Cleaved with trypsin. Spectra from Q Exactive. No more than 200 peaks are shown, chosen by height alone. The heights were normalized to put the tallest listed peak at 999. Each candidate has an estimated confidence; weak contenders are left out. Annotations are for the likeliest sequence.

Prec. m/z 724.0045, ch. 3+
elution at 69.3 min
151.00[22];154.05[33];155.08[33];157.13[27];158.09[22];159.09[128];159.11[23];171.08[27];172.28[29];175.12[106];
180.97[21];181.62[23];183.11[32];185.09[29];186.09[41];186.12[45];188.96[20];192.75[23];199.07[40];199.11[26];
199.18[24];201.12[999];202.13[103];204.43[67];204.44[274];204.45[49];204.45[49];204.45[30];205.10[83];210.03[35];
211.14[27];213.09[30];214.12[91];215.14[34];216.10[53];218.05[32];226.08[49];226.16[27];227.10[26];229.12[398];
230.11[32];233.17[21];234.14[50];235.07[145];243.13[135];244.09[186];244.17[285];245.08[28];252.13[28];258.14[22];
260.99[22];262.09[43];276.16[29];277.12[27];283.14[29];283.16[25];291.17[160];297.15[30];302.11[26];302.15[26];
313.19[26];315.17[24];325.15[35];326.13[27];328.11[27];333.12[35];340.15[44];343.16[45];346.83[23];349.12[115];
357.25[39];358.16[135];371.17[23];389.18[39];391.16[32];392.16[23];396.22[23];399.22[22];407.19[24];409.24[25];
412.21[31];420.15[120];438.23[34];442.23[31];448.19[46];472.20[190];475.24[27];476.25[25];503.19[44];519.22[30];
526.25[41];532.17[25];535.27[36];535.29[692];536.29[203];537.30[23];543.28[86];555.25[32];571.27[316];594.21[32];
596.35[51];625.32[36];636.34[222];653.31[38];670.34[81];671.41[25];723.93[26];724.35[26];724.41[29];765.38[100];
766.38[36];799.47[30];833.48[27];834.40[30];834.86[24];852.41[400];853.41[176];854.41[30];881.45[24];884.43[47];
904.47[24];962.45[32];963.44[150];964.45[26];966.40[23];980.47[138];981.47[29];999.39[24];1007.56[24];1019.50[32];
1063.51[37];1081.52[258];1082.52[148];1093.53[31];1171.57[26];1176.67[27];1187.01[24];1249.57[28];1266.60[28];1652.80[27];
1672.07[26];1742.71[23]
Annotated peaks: 234.14 y2 +SK, 291.17 y3 +G, 438.23 y4 +F, 535.29 y5 +P, 636.34 y6 +T, 765.38 y7 +E, 852.41 y8 +S, 980.47 y9 +Q, 1081.52 y10 +T, 1266.60 y12 +NA, 229.12 b2 +DL, 358.16 b3 +E, 472.20 b4 +N, 571.27 b5 +V, 670.34 b6 +V, 834.40 y8-18, 962.45 y9-18, 963.44 y9-17, 1063.51 y10-18, 1249.57 y12-17, 340.15 b3-18, 653.31 b6-17, 201.12 a2, 543.28 a5, 158.09 internal-NA-28, 186.09 internal-NA, 186.12 internal-NV-28, 199.11 internal-TP, 205.10 internal-FG, 214.12 internal-NV, 215.14 internal-LE-28, 216.10 internal-QS, 226.08 internal-EN-18, 230.11 internal-TQ, 235.07 internal-SM[+15.9949], 243.13 internal-LE, 244.09 internal-EN, 262.09 internal-M[+15.9949]N, 302.15 internal-PFG, 313.19 internal-NVV, 325.15 internal-ENV-18, 333.12 internal-M[+15.9949]NA, 343.16 internal-ENV, 349.12 internal-SM[+15.9949]N, 389.18 internal-PFGS, 420.15 internal-SM[+15.9949]NA, 442.23 internal-ENVV, 448.19 internal-VSM[+15.9949]N, 202.13 a2+i, 536.29 y5+i, 537.30 y5+2i, 766.38 y7+i, 853.41 y8+i, 854.41 y8+2i, 964.45 y9-17+i, 981.47 y9+i, 1082.52 y10+i
Interpretation: DLENVVSM[+15.9949]NATQSETPFGSK, probability 99%
Calculated monoisotopic mass: 2168.9896 Da | Observed mass: 2168.992 Da | Order not fixed by the main ion series: D1-L2, S7-M8, N9-A10, S19-K20